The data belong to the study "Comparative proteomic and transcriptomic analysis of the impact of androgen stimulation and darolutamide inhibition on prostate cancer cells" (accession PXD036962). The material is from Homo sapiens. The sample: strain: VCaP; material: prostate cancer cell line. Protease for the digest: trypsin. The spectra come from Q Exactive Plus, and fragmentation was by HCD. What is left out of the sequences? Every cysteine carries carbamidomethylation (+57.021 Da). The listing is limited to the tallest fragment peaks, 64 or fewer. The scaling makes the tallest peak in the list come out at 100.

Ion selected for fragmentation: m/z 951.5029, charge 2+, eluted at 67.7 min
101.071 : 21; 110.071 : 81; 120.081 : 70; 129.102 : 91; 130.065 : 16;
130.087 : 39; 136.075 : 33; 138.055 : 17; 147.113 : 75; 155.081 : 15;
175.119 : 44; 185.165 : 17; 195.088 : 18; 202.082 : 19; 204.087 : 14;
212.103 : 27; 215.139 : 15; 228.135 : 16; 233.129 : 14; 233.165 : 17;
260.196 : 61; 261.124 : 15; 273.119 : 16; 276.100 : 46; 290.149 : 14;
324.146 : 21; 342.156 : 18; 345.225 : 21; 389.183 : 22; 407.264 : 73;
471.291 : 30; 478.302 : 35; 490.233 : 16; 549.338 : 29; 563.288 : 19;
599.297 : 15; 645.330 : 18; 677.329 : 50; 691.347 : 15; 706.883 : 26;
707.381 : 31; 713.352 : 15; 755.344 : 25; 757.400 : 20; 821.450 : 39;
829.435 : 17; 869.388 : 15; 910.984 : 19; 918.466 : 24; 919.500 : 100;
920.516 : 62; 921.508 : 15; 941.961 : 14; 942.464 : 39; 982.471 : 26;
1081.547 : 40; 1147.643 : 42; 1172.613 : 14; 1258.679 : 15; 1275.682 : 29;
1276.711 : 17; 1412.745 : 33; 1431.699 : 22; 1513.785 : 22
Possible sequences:
1. GAM(ox)ITHQNIVSNAAAFLK (confidence 99%)
PTMs: oxidation on M3; Formula: C83H136N24O25S; Calculated mass: 1900.9829 Da; Precursor mass error: +4.4 ppm; Species: Homo sapiens; Neutral mass: 1900.991 Da
Peak labels:
101.071 : 21 = a2; 110.071 : 81 = imm(H); 120.081 : 70 = imm(F); 129.102 : 91 = y1-H2O; 130.065 : 16 = unknown;
130.087 : 39 = y1-NH3; 136.075 : 33 = unknown; 138.055 : 17 = unknown; 147.113 : 75 = y1; 155.081 : 15 = unknown;
175.119 : 44 = unknown; 185.165 : 17 = unknown; 195.088 : 18 = unknown; 202.082 : 19 = int SN; 204.087 : 14 = unknown;
212.103 : 27 = b3-CH4SO; 215.139 : 15 = int IT; 228.135 : 16 = int NI; 233.129 : 14 = int M(ox)I-CO; 233.165 : 17 = unknown;
260.196 : 61 = y2; 261.124 : 15 = int M(ox)I; 273.119 : 16 = int SNA; 276.100 : 46 = b3; 290.149 : 14 = int AAF;
324.146 : 21 = unknown; 342.156 : 18 = unknown; 345.225 : 21 = unknown; 389.183 : 22 = b4; 407.264 : 73 = y3;
471.291 : 30 = unknown; 478.302 : 35 = y4; 490.233 : 16 = b5; 549.338 : 29 = y5; 563.288 : 19 = b6-CH4SO;
599.297 : 15 = unknown; 645.330 : 18 = unknown; 677.329 : 50 = b13++; 691.347 : 15 = b7-CH4SO; 706.883 : 26 = y13++;
707.381 : 31 = y13++ isotope; 713.352 : 15 = unknown; 755.344 : 25 = b7; 757.400 : 20 = y14++; 821.450 : 39 = y8;
829.435 : 17 = unknown; 869.388 : 15 = b8; 910.984 : 19 = unknown; 918.466 : 24 = unknown; 919.500 : 100 = parent-CH4SO++;
920.516 : 62 = y9; 921.508 : 15 = unknown; 941.961 : 14 = unknown; 942.464 : 39 = unknown; 982.471 : 26 = b9;
1081.547 : 40 = b10; 1147.643 : 42 = y11; 1172.613 : 14 = unknown; 1258.679 : 15 = y12-NH3; 1275.682 : 29 = unknown;
1276.711 : 17 = unknown; 1412.745 : 33 = y13; 1431.699 : 22 = unknown; 1513.785 : 22 = unknown